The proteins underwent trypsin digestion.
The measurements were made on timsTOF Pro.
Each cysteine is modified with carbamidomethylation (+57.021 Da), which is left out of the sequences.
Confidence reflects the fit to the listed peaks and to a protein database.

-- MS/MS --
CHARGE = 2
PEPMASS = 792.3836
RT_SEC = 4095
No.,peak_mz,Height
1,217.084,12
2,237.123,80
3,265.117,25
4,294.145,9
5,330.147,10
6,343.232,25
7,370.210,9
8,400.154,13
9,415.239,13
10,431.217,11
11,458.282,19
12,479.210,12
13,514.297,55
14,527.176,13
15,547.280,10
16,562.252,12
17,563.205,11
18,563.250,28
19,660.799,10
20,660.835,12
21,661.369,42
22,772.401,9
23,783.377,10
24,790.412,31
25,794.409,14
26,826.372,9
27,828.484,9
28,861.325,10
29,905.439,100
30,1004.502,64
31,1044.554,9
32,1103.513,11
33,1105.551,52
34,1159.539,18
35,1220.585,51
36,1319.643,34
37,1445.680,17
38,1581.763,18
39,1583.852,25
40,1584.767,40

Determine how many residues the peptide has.
14 amino acid residues.

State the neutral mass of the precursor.
M = (m/z − 1.00728) × 2 = 1582.753 Da.

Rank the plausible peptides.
{"TYVDTVDEFGNPVK": "firm, 99%"}

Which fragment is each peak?
237.12 (a2+); 265.12 (b2+); 343.23 (y3+); 479.21 (b4+); 514.30 (y5+); 562.25 (b5-H2O+); 661.37 (y6+); 772.40 (y7-H2O+); 783.38 (p-H2O++); 790.41 (y7+); 905.44 (y8+); 1004.50 (y9+); 1105.55 (y10+); 1220.59 (y11+); 1319.64 (y12+)

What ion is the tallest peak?
Assignment for m/z 905.439: y8+, i.e. the last 8 residues (DEFGNPVK), charge 1+.